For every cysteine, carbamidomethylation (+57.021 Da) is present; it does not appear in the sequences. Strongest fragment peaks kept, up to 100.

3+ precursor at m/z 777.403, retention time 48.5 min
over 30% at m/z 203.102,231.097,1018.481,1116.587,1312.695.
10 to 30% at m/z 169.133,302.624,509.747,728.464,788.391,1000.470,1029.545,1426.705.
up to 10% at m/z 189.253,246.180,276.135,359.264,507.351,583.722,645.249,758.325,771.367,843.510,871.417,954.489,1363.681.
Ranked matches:
  TEVDAIM(ox)KNPVSGEDQQLLVK (0.90)
Molecular formula: C99H168N26O36S
Theoretical neutral mass: 2329.1835 Da
Bonds covered: 7 of 20
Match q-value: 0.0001
Residues the ladder does not order: T1-E2, V3-N9, P10-V11, G13-D15, Q16-L18, V20-K21
Fragment annotation:
1116.59  y10+
231.10  b2+
203.10  a2+
1018.48  b9+
1312.70  y12+
1029.55  y9+
509.75  b9++
728.46  y6+
1000.47  b9-H2O+
954.49  b9-CH4SO+
276.14  internal M(ox)K
246.18  y2+
359.26  y3+
758.33  b7-H2O+

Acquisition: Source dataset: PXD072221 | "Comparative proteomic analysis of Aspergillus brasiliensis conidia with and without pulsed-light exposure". The sample originates from Aspergillus brasiliensis CBS 101740. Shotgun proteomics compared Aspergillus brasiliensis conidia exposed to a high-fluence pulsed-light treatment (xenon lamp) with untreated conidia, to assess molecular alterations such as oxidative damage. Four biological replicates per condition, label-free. Sample details: strain: CBS 101740; material: conidia; treatment: pulsed light; dose: 1.24 J/cm2. The proteins were cleaved with trypsin. Mass spectrometer used: Q Exactive HF.